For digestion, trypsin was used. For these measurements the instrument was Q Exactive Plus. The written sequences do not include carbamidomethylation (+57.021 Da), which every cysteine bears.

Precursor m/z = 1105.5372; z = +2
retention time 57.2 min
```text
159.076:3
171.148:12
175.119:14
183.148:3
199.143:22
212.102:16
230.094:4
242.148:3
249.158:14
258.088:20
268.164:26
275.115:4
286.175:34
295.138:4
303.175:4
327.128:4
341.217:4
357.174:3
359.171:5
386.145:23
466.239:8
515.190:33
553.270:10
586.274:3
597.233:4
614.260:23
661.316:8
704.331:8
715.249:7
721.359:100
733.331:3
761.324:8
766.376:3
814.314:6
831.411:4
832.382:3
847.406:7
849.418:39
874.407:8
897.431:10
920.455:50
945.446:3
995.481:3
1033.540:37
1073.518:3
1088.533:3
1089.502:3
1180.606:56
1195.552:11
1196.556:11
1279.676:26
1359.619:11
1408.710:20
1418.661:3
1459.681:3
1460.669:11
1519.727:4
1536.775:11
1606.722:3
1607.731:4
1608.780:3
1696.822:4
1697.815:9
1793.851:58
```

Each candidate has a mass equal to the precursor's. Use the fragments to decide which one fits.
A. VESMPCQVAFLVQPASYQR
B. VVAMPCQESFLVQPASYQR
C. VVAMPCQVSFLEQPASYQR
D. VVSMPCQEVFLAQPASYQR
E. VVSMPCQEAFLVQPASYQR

VVSMPCQEVFLAQPASYQR, listed as D. In terms of matched b and y ions, the counts are 7 for A, 7 for B, 7 for C, 16 for D and 14 for E.

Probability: 0.99
Assignments: [(721.359, "y6"), (1793.851, "y15"), (1180.606, "y10"), (920.455, "y8"), (849.418, "y7"), (1033.540, "y9"), (286.175, "b3"), (515.190, "int(PCQE)"), (268.164, "b3-H2O"), (1279.676, "y11"), (614.260, "int(PCQEV)"), (386.145, "int(PCQ)"), (199.143, "b2"), (1408.710, "y12"), (258.088, "int(PC)"), (175.119, "y1"), (171.148, "a2"), (1536.775, "y13"), (553.270, "y4"), (897.431, "y15++"), (761.324, "int(PCQEVF)"), (704.331, "y6-NH3"), (466.239, "y3"), (230.094, "int(PC-CO)"), (303.175, "y2"), (831.411, "y7-H2O"), (357.174, "int(QEV)"), (159.076, "int(AS)")]